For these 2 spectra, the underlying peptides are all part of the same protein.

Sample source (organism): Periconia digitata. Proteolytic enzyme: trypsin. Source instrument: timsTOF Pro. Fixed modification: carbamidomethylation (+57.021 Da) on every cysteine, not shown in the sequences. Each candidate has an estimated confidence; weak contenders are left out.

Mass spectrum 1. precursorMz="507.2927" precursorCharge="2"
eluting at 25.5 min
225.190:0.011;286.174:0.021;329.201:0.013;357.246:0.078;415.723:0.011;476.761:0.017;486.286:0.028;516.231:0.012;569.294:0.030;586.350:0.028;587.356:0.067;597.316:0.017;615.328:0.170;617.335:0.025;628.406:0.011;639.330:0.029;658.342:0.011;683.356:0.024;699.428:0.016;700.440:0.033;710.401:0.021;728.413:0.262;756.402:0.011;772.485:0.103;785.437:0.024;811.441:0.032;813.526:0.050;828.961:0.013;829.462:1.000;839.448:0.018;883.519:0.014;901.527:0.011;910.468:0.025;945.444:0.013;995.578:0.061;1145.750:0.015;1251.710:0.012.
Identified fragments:
| m/z | ion |
|---|---|
| 286.174 | b3 |
| 357.246 | y3 |
| 486.286 | y4 |
| 597.316 | y5-H2O |
| 615.328 | y5 |
| 639.330 | b6-H2O |
| 710.401 | y6-H2O |
| 728.413 | y6 |
| 811.441 | y7-H2O |
| 829.462 | y7 |
Peptide call: AITLEEPLK
P(correct): 0.99
Competing matches: none

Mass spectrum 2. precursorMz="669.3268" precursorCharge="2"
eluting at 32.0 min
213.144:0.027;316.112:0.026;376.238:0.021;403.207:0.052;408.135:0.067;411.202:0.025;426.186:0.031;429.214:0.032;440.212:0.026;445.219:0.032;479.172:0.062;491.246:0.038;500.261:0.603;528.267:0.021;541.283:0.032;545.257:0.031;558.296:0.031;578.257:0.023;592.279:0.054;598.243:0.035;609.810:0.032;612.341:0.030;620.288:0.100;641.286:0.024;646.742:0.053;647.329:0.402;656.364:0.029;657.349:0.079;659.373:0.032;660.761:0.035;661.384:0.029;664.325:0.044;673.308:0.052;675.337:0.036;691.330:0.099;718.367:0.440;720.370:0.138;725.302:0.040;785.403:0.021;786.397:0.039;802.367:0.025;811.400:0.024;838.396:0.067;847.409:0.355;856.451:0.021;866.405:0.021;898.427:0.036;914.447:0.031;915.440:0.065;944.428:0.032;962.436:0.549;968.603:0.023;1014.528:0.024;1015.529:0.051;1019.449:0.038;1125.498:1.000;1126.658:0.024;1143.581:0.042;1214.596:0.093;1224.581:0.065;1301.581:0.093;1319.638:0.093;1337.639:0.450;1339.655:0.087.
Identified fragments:
| m/z | ion |
|---|---|
| 316.112 | internal DEA |
| 403.207 | y3 |
| 408.135 | internal YDE |
| 479.172 | internal YDEA |
| 491.246 | b4 |
| 500.261 | y4 |
| 620.288 | b5 |
| 647.329 | y5 |
| 673.308 | b6-H2O |
| 691.330 | b6 |
| 718.367 | y6 |
| 838.396 | b7 |
| 847.409 | y7 |
| 944.428 | y8-H2O |
| 962.436 | y8 |
| 1125.498 | y9 |
| 1224.581 | y10 |
Peptide call: LVYDEAFPMPR
P(correct): 0.99
Competing matches: none

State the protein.
Amine oxidase (PDIGIT_LOCUS8164, A0A9W4UI21).

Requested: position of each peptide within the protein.
AITLEEPLK (51-59), LVYDEAFPMPR (481-491).

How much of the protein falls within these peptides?
Sequence coverage: 20/693 residues, 3%.